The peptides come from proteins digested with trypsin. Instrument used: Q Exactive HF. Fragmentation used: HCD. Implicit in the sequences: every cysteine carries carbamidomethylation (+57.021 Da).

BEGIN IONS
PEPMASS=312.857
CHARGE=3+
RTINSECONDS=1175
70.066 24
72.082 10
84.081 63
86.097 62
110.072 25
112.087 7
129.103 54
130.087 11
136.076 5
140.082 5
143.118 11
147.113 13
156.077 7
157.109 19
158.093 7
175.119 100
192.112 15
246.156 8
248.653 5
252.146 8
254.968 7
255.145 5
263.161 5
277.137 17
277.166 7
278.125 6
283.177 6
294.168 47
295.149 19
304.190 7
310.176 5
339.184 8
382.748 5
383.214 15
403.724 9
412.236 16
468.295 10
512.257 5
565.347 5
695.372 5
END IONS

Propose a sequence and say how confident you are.
LKEQYKK 90%

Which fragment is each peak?
immonium K-NH3 = 84.081; immonium L/I = 86.097; y_1-H2O = 129.103; y_1-NH3 = 130.087; immonium Y = 136.076; y_1 = 147.113; y_5-H2O++ = 339.184; y_6-NH3++ = 403.724; y_6++ = 412.236; y_5 = 695.372

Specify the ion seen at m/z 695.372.
Assignment for m/z 695.372: y_5, i.e. the last 5 residues (EQYKK), charge 1+.

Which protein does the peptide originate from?
Striatin-3 (STRN3, Q13033), residues 351 to 357 (shared; other genes: 1).

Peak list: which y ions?
y1, y5 and y6.